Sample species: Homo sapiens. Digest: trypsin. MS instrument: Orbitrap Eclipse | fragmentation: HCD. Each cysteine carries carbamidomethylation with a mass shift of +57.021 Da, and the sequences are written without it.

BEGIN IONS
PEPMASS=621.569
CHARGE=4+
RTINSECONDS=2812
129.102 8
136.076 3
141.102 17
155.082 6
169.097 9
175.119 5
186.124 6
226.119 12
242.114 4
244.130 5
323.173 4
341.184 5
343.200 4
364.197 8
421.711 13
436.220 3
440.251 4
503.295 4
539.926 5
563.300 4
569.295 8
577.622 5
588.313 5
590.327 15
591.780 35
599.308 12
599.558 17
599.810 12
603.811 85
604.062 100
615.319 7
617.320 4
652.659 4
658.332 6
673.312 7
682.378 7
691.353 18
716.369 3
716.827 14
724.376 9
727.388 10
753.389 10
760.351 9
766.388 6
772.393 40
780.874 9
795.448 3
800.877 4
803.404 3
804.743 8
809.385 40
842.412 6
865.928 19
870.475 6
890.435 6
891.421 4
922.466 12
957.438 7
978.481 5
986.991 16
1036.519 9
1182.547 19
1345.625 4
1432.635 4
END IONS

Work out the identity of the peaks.
175.119  y1
503.295  y4
590.327  y5
727.388  y6
364.197  y6++
842.412  y7
421.711  y7++
957.438  y8
1182.547  y10
591.780  y10++
1345.625  y11
673.312  y11++
1432.635  y12
716.827  y12++
780.874  y13++
809.385  y14++
539.926  y14+++
865.928  y15++
577.622  y15+++
922.466  y16++
615.319  y16+++
986.991  y17++
658.332  y17+++
1036.519  y18++
691.353  y18+++
724.376  y19+++
753.389  y20+++
772.393  y21+++
804.743  y22+++
603.811  y22++++
169.097  b2
226.119  b3
186.124  y3-H2O++
800.877  y14-NH3++
978.481  y17-NH3++
141.102  a2
155.082  int(PG)
242.114  int(PGS)
244.130  int(GSV)
341.184  int(PGSV)
343.200  int(GSVV)
436.220  int(GKSY)
440.251  int(PGSVV)
569.295  int(PGSVVE)
136.076  imm. Y
604.062  y22++++ 13C

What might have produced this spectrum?
1. APGSVVELLGKSYPQDDHSNLTR (0.99)